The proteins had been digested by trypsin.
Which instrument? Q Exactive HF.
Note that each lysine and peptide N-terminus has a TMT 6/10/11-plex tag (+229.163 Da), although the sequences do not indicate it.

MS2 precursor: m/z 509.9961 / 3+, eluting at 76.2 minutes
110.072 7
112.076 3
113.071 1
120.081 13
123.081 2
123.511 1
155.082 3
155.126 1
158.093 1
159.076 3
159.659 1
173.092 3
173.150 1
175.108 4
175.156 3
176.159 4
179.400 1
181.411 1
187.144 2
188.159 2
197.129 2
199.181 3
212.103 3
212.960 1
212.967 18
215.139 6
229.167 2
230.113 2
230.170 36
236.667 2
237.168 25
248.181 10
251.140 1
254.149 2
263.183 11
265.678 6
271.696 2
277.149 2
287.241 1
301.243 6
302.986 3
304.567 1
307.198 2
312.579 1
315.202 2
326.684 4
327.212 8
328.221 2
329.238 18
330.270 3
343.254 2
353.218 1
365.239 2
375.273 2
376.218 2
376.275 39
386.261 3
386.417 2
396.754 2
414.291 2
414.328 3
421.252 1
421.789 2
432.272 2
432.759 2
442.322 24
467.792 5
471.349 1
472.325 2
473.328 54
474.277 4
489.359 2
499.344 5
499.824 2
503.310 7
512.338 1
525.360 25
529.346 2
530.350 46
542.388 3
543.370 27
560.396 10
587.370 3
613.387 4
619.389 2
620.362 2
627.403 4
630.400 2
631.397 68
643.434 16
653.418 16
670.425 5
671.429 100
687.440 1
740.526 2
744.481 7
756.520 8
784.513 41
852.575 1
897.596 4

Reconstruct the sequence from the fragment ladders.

At charge 3+, a precursor m/z of 509.9961 gives a neutral mass of 1526.966 Da.

y series, reading in from the C-terminus, initial value water plus a proton (19.018):
y1 376.275: +357.257 = K(+229.16)
y2 473.328: +97.053 = P
y3 530.350: +57.022 = G
y4 631.397: +101.047 = T
y5 744.481: +113.084 = L/I
Going from the last y ion to the whole peptide (MH+): 783.49 = a gap that this step does not resolve

b fragments, read from the N-terminus, starting with one proton (1.007):
b1 329.238: +328.231 = V with the terminal +229.16
b2 442.322: +113.084 = L/I
b3 543.370: +101.048 = T
b4 671.429: +128.059 = Q
b5 784.513: +113.084 = L/I
b6 897.596: +113.083 = L/I

For the matched peptide, VLTQLITGPK, the calculated mass is 1526.980 Da. Caveat: nothing in these steps tells L from I.

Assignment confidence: confident
Explained peaks: int GP = 155.08 | int TG = 159.08 | int LT-CO = 187.14 | int LT-H2O = 197.13 | int TQ-H2O = 212.10 | int LT = 215.14 | int TQ = 230.11 | intact tag = 230.17 | y2++ = 237.17 | y3++ = 265.68 | a1 = 301.24 | y4-H2O++ = 307.20 | int LIT = 328.22 | b1 = 329.24 | y1 = 376.28 | a2 = 414.33 | b2 = 442.32 | y2 = 473.33 | y3-H2O = 512.34 | b3-H2O = 525.36 | y3 = 530.35 | b3 = 543.37 | y4-H2O = 613.39 | y4 = 631.40 | a4 = 643.43 | b4-H2O = 653.42 | b4 = 671.43 | y5 = 744.48 | a5 = 756.52 | b5 = 784.51 | b6 = 897.60